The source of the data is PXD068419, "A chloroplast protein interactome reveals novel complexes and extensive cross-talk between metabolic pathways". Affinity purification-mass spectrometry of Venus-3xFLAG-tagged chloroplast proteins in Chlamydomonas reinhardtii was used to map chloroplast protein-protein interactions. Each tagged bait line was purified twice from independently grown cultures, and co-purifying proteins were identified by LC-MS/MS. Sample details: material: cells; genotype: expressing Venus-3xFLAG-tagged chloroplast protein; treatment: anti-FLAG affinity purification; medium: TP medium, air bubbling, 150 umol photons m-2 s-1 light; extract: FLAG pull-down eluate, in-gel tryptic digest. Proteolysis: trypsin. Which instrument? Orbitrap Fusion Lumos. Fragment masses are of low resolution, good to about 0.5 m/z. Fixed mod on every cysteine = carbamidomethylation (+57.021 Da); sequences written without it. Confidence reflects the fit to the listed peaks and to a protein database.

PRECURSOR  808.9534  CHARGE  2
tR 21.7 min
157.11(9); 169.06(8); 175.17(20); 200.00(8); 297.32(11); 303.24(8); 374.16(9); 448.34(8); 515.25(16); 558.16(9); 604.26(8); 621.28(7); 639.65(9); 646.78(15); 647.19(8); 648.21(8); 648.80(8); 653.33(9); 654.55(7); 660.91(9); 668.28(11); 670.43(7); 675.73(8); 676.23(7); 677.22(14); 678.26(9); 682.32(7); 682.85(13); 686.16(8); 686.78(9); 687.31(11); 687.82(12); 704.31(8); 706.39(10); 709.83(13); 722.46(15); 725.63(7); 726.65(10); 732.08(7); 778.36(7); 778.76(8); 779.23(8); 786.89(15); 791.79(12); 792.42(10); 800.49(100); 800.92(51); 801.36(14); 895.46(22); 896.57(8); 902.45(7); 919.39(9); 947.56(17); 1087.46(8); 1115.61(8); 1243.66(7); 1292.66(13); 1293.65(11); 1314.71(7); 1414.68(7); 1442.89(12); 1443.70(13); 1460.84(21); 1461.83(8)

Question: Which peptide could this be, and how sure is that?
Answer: RPAPAQTPQPAKAQR 0.99

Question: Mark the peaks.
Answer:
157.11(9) y1-H2O; 169.06(8) none; 175.17(20) y1; 200.00(8) none; 297.32(11) a3; 303.24(8) y2; 374.16(9) y3; 448.34(8) y8^2+; 515.25(16) none; 558.16(9) none; 604.26(8) b6-NH3; 621.28(7) b6; 639.65(9) none; 646.78(15) none; 647.19(8) y12^2+; 648.21(8) none; 648.80(8) none; 653.33(9) y6-NH3; 654.55(7) none; 660.91(9) none; 668.28(11) none; 670.43(7) y6; 675.73(8) none; 676.23(7) none; 677.22(14) none; 678.26(9) none; 682.32(7) y13^2+; 682.85(13) none; 686.16(8) none; 686.78(9) none; 687.31(11) none; 687.82(12) none; 704.31(8) b7-H2O; 706.39(10) none; 709.83(13) none; 722.46(15) b7; 725.63(7) none; 726.65(10) none; 732.08(7) none; 778.36(7) none; 778.76(8) none; 779.23(8) none; 786.89(15) none; 791.79(12) none; 792.42(10) none; 800.49(100) none; 800.92(51) prec-NH3^2+; 801.36(14) none; 895.46(22) y8; 896.57(8) y8 M+1; 902.45(7) none; 919.39(9) none; 947.56(17) b9; 1087.46(8) none; 1115.61(8) b11; 1243.66(7) b12; 1292.66(13) y12; 1293.65(11) y12 M+1; 1314.71(7) b13; 1414.68(7) none; 1442.89(12) b14; 1443.70(13) none; 1460.84(21) y14; 1461.83(8) y14 M+1

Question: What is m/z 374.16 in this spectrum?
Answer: The ion observed at m/z 374.16 is y3. It represents the last 3 residues (AQR), charge 1+.

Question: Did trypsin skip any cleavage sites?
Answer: 1 missed: after K12.

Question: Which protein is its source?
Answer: Nucleoplasmin-like domain-containing protein (CHLRE_12g551050v5, A0A2K3D658), residues 242 to 256.